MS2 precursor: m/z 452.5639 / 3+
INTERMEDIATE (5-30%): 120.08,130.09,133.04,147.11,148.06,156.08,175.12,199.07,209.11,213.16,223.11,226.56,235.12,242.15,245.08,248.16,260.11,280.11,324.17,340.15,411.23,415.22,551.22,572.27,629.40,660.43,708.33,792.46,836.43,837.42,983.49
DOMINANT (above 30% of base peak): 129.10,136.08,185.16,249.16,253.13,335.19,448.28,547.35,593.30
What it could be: {"IVC(cam)FKDPSYAR": "firm, 99%"}
PTMs: carbamidomethylation on C3
Molecular formula: C61H94N16O17S
Backbone bonds with an ion: 6 of 10
Organism: Fervidobacterium pennivorans
Stretches of unproven order: I1-V2, P7-A10
Peaks accounted for: imm(F) 120.08; imm(C(cam)) 133.04; imm(Y) 136.08; y1 175.12; a2 185.16; b2 213.16; int(C(cam)FKD) 551.22; y9²⁺ 572.27; y5 593.30; y6 708.33; y7 836.43; y8 983.49
Another precursor seems to contribute: EDLVISTK, 2+, precursor 452.75. Ions: y1 147.11; b2 245.08; y2 248.16; y3 335.19; y4 448.28; y5 547.35; y6 660.43

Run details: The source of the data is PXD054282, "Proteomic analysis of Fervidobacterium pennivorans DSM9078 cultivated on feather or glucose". The sample is from Fervidobacterium pennivorans DSM 9078. Conditions of this sample: strain: DSM 9078; genome: CP003260. Digestion was done with trypsin. The data come from Orbitrap Exploris 480.